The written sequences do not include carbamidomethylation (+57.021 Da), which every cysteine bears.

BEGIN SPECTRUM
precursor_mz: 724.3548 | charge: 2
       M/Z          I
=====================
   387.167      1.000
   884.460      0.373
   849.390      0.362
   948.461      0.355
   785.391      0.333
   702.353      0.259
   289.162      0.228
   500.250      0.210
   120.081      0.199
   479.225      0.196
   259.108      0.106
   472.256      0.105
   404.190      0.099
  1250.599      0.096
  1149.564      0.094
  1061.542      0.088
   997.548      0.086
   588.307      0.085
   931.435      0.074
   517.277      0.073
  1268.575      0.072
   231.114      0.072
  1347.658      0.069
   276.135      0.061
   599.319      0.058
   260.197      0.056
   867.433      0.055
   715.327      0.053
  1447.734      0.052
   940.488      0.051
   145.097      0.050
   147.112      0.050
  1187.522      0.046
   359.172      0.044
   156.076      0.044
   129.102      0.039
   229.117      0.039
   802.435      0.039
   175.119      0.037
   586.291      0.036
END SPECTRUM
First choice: [Gln->pyro-Glu]-QFQIVM[Oxidation]NALDNR
ID confidence: 99%
Molecular formula: C62H98N18O20S
Calculated mass: 1446.6925 Da
Mass error: +1.7 ppm
Cleavages seen: 10 of 11
Measured neutral mass: 1446.695 Da
Annotation: [(120.081, "imm. F"), (175.119, "y1"), (229.117, "int. LD"), (231.114, "a2"), (259.108, "b2"), (276.135, "int. FQ"), (289.162, "y2"), (359.172, "a3"), (387.167, "b3"), (404.190, "y3"), (472.256, "a4"), (500.250, "b4"), (517.277, "y4"), (588.307, "y5"), (599.319, "b5"), (702.353, "y6"), (785.391, "y7-CH4SO"), (849.390, "y7"), (867.433, "b8-CH4SO"), (884.460, "y8-CH4SO"), (931.435, "b8"), (948.461, "y8"), (997.548, "y9-CH4SO"), (1061.542, "y9")]

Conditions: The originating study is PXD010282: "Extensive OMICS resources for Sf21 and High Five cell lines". Organisms in this study: Spodoptera frugiperda and Trichoplusia ni. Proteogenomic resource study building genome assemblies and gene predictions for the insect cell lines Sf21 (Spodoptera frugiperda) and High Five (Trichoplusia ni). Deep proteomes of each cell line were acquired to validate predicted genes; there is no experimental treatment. The proteins underwent trypsin digestion. Where isotope peaks gave a fragment's charge, it was converted to its singly charged m/z.